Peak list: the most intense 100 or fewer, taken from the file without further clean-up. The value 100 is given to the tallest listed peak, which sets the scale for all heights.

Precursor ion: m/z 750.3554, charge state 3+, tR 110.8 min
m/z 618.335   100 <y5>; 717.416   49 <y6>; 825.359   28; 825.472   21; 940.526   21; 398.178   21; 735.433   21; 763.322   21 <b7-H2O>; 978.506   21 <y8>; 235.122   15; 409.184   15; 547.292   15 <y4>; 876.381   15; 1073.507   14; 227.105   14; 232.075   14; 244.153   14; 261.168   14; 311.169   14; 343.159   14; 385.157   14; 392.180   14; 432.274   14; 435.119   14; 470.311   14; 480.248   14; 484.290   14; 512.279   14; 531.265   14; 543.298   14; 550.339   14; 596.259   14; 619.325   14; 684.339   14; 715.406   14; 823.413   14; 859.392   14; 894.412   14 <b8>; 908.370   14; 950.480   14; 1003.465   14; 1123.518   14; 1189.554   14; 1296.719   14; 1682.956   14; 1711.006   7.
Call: YSDSNLTIDFDNFVAC[Carbamidomethyl]IVR
P(correct): 90%
Other contenders: none found
PTMs: carbamidomethylation on C16 | Precursor error: -1.2 ppm | Share of listed intensity explained: 27% | Bond coverage: 5 of 18 | Precursor neutral mass: 2248.044 Da | Residues the ladder does not order: Y1-I8, D9-D11, N12-F13, C16-R19

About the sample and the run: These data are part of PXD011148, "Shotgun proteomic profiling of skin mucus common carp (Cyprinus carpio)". Sample source (organism): Cyprinus carpio. Digestion enzyme: trypsin. Instrument used: TripleTOF 5600.